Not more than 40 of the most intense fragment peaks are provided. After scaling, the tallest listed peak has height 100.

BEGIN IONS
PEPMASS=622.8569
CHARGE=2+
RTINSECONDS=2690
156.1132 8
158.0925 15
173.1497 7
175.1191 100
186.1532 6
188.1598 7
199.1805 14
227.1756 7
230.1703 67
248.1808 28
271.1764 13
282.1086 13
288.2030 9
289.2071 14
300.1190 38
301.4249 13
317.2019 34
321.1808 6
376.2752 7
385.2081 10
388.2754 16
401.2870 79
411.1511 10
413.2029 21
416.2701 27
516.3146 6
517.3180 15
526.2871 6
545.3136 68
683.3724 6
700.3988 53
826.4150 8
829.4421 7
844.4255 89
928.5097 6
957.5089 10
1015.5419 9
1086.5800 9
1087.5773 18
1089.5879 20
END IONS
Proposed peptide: [TMT6plex]-SVEPSDLIR 99%
Formula: C51[13C]4H94N13[15N]O18; Calculated monoisotopic mass: 1243.6975 Da; Precursor mass error: +1.4 ppm; Intensity explained: 82%; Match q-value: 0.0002; Protein match: Centrosome-associated protein ALMS1 (Alms1, Q8K4E0); Species: Mus musculus; Stretches of unproven order: P4-S5
Fragment annotation: 158.09 (y1-NH3), 175.12 (y1), 199.18 (int(LI-CO)), 227.18 (int(LI)), 230.17 (whole tag), 271.18 (y2-NH3), 282.11 (int(PSD-H2O)), 288.20 (y2), 289.21 (a1), 300.12 (int(PSD)), 317.20 (b1), 388.28 (a2), 401.29 (y3), 413.20 (int(VEPS)), 416.27 (b2), 516.31 (y4), 517.32 (a3), 526.29 (int(PSDLI)), 545.31 (b3), 683.37 (y6-NH3), 700.40 (y6), 826.42 (b6-H2O), 829.44 (y7), 844.43 (b6), 928.51 (y8), 957.51 (b7)

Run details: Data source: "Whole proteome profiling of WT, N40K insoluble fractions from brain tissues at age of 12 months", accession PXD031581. The sample was sourced from Mus musculus. Sample conditions: run type: fraction series; material: hippocampus; time: 12 months of age; extract: RIPA-insoluble fraction (8 M urea, 2% SDS); tmt mix: wild type and N40K transgenic; fraction: 35. The proteins underwent trypsin digestion. Peptides were fragmented with HCD and the spectra were recorded on Q Exactive HF.